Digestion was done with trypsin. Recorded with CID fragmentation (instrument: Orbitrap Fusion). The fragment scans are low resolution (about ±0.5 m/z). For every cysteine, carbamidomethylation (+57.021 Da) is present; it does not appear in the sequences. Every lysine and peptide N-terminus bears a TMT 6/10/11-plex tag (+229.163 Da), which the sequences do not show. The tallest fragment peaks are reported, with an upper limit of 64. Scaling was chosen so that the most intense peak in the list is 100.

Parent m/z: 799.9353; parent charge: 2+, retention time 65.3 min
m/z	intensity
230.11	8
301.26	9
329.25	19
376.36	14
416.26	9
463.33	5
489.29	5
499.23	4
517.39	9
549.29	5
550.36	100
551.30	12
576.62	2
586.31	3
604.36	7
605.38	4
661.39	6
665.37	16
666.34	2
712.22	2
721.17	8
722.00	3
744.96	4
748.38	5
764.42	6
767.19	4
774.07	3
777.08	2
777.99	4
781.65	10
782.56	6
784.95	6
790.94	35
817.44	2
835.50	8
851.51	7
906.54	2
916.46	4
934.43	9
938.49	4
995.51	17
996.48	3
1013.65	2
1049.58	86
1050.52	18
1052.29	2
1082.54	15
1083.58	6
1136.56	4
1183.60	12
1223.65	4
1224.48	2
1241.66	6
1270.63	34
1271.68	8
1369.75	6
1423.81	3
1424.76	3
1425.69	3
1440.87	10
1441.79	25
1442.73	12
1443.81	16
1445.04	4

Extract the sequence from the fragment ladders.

Taking the precursor at m/z 799.9353 with its charge of 2+, we get a neutral mass of 1597.856 Da.

y ions, from the C-terminus, starting at water plus a proton (19.018):
y1 376.36: +357.34 = K(+229.16)
y2 463.33: +86.97 = S
y3 550.36: +87.03 = S
y4 665.37: +115.01 = D
y5 764.42: +99.05 = V
y6 851.51: +87.09 = S
y7 938.49: +86.98 = S
y8 995.51: +57.02 = G
y9 1082.54: +87.03 = S
y10 1183.60: +101.06 = T
y11 1270.63: +87.03 = S
Mass difference, last y ion to MH+: 328.23 = V with the terminal +229.16

b-ion series, N-terminus onward, starting at 1.007 (a proton):
b1 329.25: +328.24 = V with the terminal +229.16
b2 416.26: +87.01 = S
b3 517.39: +101.13 = T
b4 604.36: +86.97 = S
b5 661.39: +57.03 = G
b6 748.38: +86.99 = S
b7 835.50: +87.12 = S
b8 934.43: +98.93 = V
b9 1049.58: +115.15 = D
b10 1136.56: +86.98 = S
b11 1223.65: +87.09 = S
From the last b ion up to MH+ less water: 357.20 = K(+229.16)

The matching sequence is VSTSGSSVDSSK, which has a calculated mass of 1597.856 Da.

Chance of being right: 0.99
Annotation:
550.36 → y3
1049.58 → b9
790.94 → prec-H2O++
1270.63 → y11
329.25 → b1
1050.52 → b9 isotope
995.51 → y8
665.37 → y4
1082.54 → y9
376.36 → y1
551.30 → y3 isotope
1183.60 → y10
416.26 → b2
517.39 → b3
934.43 → b8
301.26 → a1
1271.68 → y11 isotope
835.50 → b7
851.51 → y6
604.36 → b4
764.42 → y5
1083.58 → y9 isotope
661.39 → b5
748.38 → b6
463.33 → y2
489.29 → a3
938.49 → y7
1223.65 → b11
1136.56 → b10
499.23 → b3-H2O
916.46 → b8-H2O
586.31 → b4-H2O
996.48 → y8 isotope
817.44 → b7-H2O
666.34 → y4 isotope
1224.48 → b11 isotope
906.54 → a8